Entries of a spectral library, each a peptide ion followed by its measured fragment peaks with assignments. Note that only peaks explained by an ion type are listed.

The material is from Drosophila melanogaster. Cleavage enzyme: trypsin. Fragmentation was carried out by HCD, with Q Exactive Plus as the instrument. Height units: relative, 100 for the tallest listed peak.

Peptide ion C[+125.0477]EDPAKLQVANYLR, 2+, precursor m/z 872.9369
136.0759 [48] <imm Y>
175.1191 [74] <y1>
297.1917 [17] <internal PAK>
473.1342 [25] <b3>
570.1870 [17] <b4>
636.3464 [23] <y5>
636.8753 [100] <y11²⁺>
735.4137 [26] <y6>
863.4807 [34] <y7>
976.5573 [50] <y8>
Match probability: 98%

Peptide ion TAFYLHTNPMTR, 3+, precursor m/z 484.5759
110.0717 [62] <imm H>
120.0811 [55] <imm F>
136.0759 [34] <imm Y>
145.0973 [100] <a2>
173.0922 [42] <b2>
175.1192 [24] <y1>
223.1557 [9] <internal LH-CO>
239.1140 [36] <internal HT>
251.1506 [20] <internal LH>
283.1443 [24] <internal FY-CO>
311.1395 [18] <internal FY>
419.7031 [27] <y7-H2O²⁺>
428.7089 [38] <y7²⁺>
476.2460 [12] <y8-H2O²⁺>
504.2600 [21] <y4>
566.7841 [12] <y9²⁺>
618.3035 [16] <y5>
631.3129 [12] <y10-H2O²⁺>
640.3156 [33] <y10²⁺>
719.3511 [38] <y6>
856.4105 [27] <y7>
969.4918 [15] <y8>
Match probability: 99%